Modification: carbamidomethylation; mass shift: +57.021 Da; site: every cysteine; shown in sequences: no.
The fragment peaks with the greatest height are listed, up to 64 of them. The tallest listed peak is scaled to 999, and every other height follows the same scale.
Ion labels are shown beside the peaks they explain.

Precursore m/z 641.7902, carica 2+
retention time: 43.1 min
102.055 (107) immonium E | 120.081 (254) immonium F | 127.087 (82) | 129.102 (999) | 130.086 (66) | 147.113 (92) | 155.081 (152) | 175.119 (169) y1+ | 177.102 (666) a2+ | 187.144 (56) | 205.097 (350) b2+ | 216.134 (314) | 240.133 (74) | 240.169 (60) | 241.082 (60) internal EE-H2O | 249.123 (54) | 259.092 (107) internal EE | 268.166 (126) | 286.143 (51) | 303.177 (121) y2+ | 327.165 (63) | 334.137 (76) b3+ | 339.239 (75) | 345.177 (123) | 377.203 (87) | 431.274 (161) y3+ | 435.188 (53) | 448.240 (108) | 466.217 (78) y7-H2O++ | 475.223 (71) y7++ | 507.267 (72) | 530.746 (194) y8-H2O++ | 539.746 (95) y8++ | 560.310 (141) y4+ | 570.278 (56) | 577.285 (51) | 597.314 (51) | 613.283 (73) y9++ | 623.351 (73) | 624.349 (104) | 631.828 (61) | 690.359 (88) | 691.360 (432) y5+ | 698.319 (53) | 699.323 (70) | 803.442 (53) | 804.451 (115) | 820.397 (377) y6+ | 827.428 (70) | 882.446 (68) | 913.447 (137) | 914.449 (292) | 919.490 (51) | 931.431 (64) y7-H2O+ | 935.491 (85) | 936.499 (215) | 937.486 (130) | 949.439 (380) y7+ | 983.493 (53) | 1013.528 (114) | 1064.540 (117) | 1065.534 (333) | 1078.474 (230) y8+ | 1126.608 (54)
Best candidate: GFEEEMEKQR - high, 99%
Modifications: none; Formula: C53H83N15O20S; Theoretical neutral mass: 1281.5660 Da; Precursor error: -0.1 ppm; Intensity explained: 45%; Source protein: Alanine--tRNA ligase (alaS, A0ABN3ZBS1); Protein's organism: Bacillus atrophaeus; Observed mass: 1281.566 Da; Residues whose order the peaks leave open: none

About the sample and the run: Origin (species): Bacillus atrophaeus ATCC 9372. Cleaved with trypsin. Data acquired on Q Exactive HF.